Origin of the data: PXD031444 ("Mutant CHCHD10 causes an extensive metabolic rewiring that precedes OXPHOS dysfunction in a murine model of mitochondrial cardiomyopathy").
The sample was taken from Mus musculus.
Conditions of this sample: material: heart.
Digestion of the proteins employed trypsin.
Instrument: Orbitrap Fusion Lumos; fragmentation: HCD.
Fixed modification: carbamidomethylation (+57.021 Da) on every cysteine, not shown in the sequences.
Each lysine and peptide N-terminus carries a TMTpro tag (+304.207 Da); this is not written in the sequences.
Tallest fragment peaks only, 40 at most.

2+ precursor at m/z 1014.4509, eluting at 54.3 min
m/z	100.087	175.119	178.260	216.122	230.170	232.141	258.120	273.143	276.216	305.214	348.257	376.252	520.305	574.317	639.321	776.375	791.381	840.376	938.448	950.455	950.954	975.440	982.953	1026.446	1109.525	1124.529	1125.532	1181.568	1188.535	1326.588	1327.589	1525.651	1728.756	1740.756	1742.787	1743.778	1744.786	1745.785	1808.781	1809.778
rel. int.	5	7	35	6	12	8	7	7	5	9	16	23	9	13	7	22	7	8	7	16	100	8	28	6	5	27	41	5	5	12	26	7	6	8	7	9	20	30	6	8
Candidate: AM[Oxidation]DSDWFAQNYM[Oxidation]GR
Estimated confidence: probable
PTMs: oxidation on M2 and oxidation on M12
Chemical formula: C81[13C]7H127N21[15N]2O28S2
Calculated mass: 2026.8838 Da
Error: +1.7 ppm
Matched intensity: 30%
Bond coverage: 5 of 13
Organism: Mus musculus
Precursor neutral mass: 2026.887 Da
Residues the ladder does not order: M2-D5, F7-M12
Labelled peaks: y1 at 175.119; y2 at 232.141; whole tag at 305.214; a1 at 348.257; b1 at 376.252; b3-64 at 574.317; b5-64 at 776.375; y7-64 at 791.381; b5 at 840.376; y8-64 at 938.448; b6 at 1026.446; b7-64 at 1109.525; y9-64 at 1124.529; y9 at 1188.535; y11-64 at 1326.588